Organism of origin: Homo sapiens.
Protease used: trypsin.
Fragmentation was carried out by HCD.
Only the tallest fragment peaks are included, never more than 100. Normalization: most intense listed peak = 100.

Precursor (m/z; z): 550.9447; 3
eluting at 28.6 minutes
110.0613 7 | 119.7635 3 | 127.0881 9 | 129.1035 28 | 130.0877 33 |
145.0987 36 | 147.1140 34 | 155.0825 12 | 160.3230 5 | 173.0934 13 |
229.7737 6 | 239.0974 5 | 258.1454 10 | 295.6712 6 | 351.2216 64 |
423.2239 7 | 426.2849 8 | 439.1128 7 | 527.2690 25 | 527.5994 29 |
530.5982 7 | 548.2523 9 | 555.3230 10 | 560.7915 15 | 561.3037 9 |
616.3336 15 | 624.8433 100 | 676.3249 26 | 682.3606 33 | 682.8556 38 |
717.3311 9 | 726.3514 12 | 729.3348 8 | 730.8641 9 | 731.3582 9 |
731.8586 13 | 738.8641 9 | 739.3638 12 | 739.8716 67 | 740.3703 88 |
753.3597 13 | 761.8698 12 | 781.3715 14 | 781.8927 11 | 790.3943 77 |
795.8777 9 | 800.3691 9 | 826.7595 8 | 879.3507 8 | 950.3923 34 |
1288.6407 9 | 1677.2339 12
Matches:
- ATDDFREDGRLVEK - 0.90
Modifications: none
Molecular formula: C69H111N21O26
Calculated monoisotopic mass: 1649.8009 Da
Cleavages seen: 6 of 13
Source protein: Pseudouridylate synthase TRUB2, mitochondrial (TRUB2, O95900)
Neutral mass: 1649.812 Da
Order taken from the database: F5-D8, G9-E13
Matched peaks: 129.10 y1-H2O, 130.09 y1-NH3, 145.10 a2, 147.11 y1, 155.08 b2-H2O, 173.09 b2, 258.15 y2-H2O, 351.22 y6++, 426.28 internal GRLV, 527.27 y13+++, 527.60 y13+++ isotope, 548.25 internal DFRE, 616.33 y10-NH3++, 624.84 y10++, 682.36 y11++, 730.86 y12-H2O++, 731.36 y12-NH3++, 731.86 y12-NH3++ isotope, 739.87 y12++, 740.37 y12++ isotope, 790.39 y13++, 950.39 b8